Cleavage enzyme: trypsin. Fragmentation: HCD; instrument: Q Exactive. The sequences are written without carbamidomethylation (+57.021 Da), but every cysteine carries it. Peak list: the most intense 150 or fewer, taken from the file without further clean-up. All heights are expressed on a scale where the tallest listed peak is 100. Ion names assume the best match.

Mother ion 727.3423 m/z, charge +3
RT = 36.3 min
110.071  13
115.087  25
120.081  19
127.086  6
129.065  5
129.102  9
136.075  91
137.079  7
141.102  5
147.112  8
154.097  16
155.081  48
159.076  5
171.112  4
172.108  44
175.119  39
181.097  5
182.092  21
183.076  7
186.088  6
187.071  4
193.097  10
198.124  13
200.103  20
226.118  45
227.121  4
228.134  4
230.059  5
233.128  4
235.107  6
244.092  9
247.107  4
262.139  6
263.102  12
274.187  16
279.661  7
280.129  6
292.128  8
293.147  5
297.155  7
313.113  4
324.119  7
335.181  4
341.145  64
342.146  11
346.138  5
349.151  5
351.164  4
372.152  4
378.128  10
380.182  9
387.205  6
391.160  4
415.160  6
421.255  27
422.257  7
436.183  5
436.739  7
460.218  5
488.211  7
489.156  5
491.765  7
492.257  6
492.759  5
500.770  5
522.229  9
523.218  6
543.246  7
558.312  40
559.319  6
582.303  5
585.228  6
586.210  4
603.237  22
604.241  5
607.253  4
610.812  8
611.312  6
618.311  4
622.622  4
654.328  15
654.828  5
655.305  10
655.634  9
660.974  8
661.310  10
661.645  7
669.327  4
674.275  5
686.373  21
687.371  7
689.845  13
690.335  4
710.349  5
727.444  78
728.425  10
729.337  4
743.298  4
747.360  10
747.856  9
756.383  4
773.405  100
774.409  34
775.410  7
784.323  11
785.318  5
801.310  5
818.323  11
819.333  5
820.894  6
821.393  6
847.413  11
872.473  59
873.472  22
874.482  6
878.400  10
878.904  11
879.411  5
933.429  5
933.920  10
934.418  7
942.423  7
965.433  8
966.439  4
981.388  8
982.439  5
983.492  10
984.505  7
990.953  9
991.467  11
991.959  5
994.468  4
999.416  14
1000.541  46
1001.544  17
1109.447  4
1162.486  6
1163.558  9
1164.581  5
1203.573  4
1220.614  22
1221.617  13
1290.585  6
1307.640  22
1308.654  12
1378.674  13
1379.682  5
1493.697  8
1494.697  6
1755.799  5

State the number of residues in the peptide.
The peptide has 19 residues.

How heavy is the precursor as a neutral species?
2179.005 Da, found by subtracting 1.00728 from the m/z and multiplying the difference by 3.

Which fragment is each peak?
175.119 y1 +R, 1000.541 y8, 500.770 y8(2+), 582.303 y9(2+) +Y, 1220.614 y10 +G, 610.812 y10(2+), 1307.640 y11 +S, 654.328 y11(2+), 1378.674 y12 +A, 689.845 y12(2+), 1493.697 y13 +D, 747.360 y13(2+), 820.894 y14(2+) +F, 1755.799 y15 +D, 878.400 y15(2+), 942.423 y16(2+) +Q, 990.953 y17(2+) +P, 660.974 y17(3+), 200.103 b2 +QA, 297.155 b3 +P, 983.492 y8-NH3, 491.765 y8-H2O(2+), 492.257 y8-NH3(2+), 1203.573 y10-NH3, 933.429 y16-H2O(2+), 933.920 y16-NH3(2+), 982.439 y17-NH3(2+), 182.092 b2-H2O, 183.076 b2-NH3, 280.129 b3-NH3, 522.229 b5-H2O, 523.218 b5-NH3, 784.323 b7-H2O, 999.416 b10-H2O, 1162.486 b11-H2O, 172.108 a2, 341.145 int. PQD, 378.128 int. DFD, 391.160 int. QDF, 488.211 int. PQDF, 603.237 int. PQDFD, 674.275 int. PQDFDA, 110.071 imm H, 120.081 imm F, 136.075 imm Y, 137.079 imm Y iso1, 342.146 int. PQD iso1, 492.759 y8-NH3(2+) iso1, 604.241 int. PQDFD iso1, 611.312 y10(2+) iso1, 654.828 y11(2+) iso1, 661.310 y17(3+) iso1, 661.645 y17(3+) iso2, 747.856 y13(2+) iso1, 821.393 y14(2+) iso1, 878.904 y15(2+) iso1, 879.411 y15(2+) iso2, 934.418 y16-NH3(2+) iso1, 1001.544 y8 iso1, 1221.617 y10 iso1, 1308.654 y11 iso1, 1379.682 y12 iso1, 1494.697 y13 iso1

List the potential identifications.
{"QAPQDFDASGYRVSQHFAR": 0.90}